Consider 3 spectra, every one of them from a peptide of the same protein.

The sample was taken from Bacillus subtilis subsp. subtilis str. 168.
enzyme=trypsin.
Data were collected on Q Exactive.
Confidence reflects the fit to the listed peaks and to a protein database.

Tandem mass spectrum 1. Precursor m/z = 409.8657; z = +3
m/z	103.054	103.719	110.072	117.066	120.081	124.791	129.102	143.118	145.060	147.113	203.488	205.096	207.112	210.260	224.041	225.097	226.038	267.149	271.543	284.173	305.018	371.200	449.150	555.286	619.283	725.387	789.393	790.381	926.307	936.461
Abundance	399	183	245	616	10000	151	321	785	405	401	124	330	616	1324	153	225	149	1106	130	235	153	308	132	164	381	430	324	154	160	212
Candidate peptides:
1) GSFFGLTM(ox)SHK - 99%
Assignments:
  147.113 y1
  284.173 y2
  371.200 y3
  619.283 y5
  789.393 y7
  936.461 y8
  145.060 b2
  129.102 y1-H2O
  267.149 y2-NH3
  555.286 y5-CH4SO
  117.066 a2
  205.096 internal FG
  225.097 internal SH
  110.072 Imm-H
  120.081 Imm-F

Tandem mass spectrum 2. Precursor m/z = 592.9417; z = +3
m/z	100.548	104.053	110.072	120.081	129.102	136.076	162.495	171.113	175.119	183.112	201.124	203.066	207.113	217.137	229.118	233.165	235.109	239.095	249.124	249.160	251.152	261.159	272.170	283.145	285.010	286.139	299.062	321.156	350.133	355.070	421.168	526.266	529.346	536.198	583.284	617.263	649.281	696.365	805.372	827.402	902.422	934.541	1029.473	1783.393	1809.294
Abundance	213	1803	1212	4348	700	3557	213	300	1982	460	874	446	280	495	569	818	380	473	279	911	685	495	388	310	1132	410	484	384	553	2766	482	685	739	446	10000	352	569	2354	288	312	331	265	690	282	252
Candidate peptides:
1) IDSFDAVSDMIGSTYR - 99%
Assignments:
  175.119 y1
  526.266 y4
  583.284 y5
  696.365 y6
  827.402 y7
  1029.473 y9
  229.118 b2
  649.281 b6
  321.156 y2-NH3
  283.145 y5-H2O 2+
  201.124 a2
  171.113 internal AV
  203.066 internal DS
  207.113 internal SF-CO
  235.109 internal SF
  286.139 internal DAV
  350.133 internal DSF
  104.053 Imm-M
  120.081 Imm-F
  136.076 Imm-Y

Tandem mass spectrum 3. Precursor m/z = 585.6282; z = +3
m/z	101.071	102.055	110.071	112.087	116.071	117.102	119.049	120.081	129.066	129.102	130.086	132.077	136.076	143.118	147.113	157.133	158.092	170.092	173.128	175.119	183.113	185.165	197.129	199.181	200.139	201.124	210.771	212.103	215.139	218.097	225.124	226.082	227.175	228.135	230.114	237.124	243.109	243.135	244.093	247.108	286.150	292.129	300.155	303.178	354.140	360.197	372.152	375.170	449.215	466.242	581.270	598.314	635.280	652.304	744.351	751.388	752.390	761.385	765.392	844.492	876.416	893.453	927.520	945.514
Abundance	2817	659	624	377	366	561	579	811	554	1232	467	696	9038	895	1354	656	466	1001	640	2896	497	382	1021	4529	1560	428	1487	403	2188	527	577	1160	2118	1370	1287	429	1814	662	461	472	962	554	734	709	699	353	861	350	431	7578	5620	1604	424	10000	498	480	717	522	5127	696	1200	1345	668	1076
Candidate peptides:
1) LLENQYTQIADYQR - 99%
Assignments:
  175.119 y1
  303.178 y2
  466.242 y3
  581.270 y4
  652.304 y5
  765.392 y6
  893.453 y7
  227.175 b2
  598.314 b5
  761.385 b6
  158.092 y1-NH3
  286.150 y2-NH3
  449.215 y3-NH3
  635.280 y5-NH3
  876.416 y7-NH3
  744.351 b6-NH3
  199.181 a2
  212.103 internal TQ-H2O
  215.139 internal LE-CO
  225.124 internal LE-H2O
  226.082 internal EN-H2O
  230.114 internal TQ
  243.109 internal NQ
  243.135 internal LE
  244.093 internal EN
  292.129 internal QY
  300.155 internal IAD
  354.140 internal ENQ-H2O
  372.152 internal ENQ
  101.071 Imm-Q
  102.055 Imm-E
  112.087 Imm-R-NH3
  136.076 Imm-Y

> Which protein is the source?
Gluconokinase (gntK, P12011).

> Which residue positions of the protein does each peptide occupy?
GSFFGLTMSHK (363-373), IDSFDAVSDMIGSTYR (455-470), LLENQYTQIADYQR (494-507).

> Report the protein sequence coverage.
Residues covered: 41; residues in the protein: 513; coverage: 8%.